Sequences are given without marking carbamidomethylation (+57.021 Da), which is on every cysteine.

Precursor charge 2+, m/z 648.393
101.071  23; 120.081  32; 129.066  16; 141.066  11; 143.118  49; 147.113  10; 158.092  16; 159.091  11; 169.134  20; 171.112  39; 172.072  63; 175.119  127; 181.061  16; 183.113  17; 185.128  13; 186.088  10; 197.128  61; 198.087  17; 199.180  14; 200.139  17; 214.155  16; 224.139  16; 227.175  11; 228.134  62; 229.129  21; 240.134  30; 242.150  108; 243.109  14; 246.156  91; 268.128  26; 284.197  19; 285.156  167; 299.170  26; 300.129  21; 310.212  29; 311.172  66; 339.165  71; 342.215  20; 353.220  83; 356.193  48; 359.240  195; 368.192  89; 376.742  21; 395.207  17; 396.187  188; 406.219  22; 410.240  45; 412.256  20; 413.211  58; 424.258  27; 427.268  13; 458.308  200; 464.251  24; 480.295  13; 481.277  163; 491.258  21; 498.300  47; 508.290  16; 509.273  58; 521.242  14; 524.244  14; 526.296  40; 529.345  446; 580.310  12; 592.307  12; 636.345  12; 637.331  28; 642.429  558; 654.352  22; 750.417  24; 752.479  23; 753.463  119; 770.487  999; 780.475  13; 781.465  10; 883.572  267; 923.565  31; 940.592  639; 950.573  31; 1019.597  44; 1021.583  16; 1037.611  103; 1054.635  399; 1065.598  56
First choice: AGLNGLQLAVLAR (confidence 99%)
Modifications: none
Share of listed intensity explained: 82%
Cleavages seen: 11 of 12
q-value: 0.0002
Observed mass: 1294.771 Da
Stretches of unproven order: A1-G2
Annotated peaks: a(2) = 101.07, b(2) = 129.07, int(GL-CO) = 143.12, y(1)-NH3 = 158.09, int(GL) = 171.11, int(NG) = 172.07, y(1) = 175.12, int(LA) = 185.13, int(LN-CO) = 200.14, a(3) = 214.16, b(3)-H2O = 224.14, int(LN) = 228.13, y(2)-NH3 = 229.13, b(3) = 242.15, y(2) = 246.16, int(LAV) = 284.20, int(GLN) = 285.16, int(GLQ) = 299.17, b(4)-NH3 = 339.17, y(3)-NH3 = 342.22, b(4) = 356.19, y(3) = 359.24, b(5)-H2O = 395.21, b(5)-NH3 = 396.19, int(GLQL) = 412.26, b(5) = 413.21, y(4) = 458.31, a(6) = 498.30, b(6)-H2O = 508.29, b(6)-NH3 = 509.27, b(6) = 526.30, y(5) = 529.35, b(7)-H2O = 636.35, b(7)-NH3 = 637.33, y(6) = 642.43, b(7) = 654.35, b(8)-NH3 = 750.42, y(7)-NH3 = 753.46, y(7) = 770.49, y(8) = 883.57, y(9)-NH3 = 923.57, y(9) = 940.59, y(10)-NH3 = 1037.61, y(10) = 1054.64

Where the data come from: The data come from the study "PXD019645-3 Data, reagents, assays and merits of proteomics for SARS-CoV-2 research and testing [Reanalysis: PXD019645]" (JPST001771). Sample conditions: material: cells. Proteolytic enzyme: trypsin. Spectra were acquired on Orbitrap Fusion Lumos.